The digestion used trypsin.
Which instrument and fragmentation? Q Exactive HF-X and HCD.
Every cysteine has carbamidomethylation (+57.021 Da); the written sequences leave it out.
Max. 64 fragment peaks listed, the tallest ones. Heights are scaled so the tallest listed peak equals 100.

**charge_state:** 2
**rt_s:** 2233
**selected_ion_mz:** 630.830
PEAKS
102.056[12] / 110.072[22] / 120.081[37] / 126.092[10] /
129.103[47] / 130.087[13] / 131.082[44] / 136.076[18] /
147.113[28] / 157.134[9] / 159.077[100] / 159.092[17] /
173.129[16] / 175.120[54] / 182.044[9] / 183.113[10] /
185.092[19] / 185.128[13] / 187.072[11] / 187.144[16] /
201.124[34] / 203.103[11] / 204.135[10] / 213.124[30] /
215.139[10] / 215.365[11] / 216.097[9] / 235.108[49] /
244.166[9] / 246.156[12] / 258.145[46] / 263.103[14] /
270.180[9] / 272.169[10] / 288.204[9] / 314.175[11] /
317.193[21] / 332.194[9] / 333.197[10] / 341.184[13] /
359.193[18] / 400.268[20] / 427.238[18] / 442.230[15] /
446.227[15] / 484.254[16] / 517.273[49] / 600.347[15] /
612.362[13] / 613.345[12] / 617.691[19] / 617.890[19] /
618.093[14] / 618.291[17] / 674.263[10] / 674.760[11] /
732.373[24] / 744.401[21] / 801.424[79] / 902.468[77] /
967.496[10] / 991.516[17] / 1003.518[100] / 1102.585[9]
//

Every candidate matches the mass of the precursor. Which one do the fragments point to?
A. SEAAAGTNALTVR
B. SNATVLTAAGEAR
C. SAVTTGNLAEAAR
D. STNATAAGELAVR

It is C, SAVTTGNLAEAAR. Matched ions (b and y): 1 for A, 2 for B, 11 for C and 1 for D.

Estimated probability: 99%
Peaks accounted for: y1+ +R (175.120); y2+ +A (246.156); y3+ +A (317.193); y5+ +AE (517.273); y8+ +GNL (801.424); y9+ +T (902.468); y10+ +T (1003.518); y11+ +V (1102.585); b2+ +SA (159.077); b3+ +V (258.145); b4+ +T (359.193); b4-H2O+ (341.184); b5-H2O+ (442.230); a2+ (131.082); LA-CO internal (157.134); VT-CO internal (173.129); VT-H2O internal (183.113); TT-H2O internal (185.092); LA internal (185.128); VT internal (201.124); TT internal (203.103); imm(E) (102.056)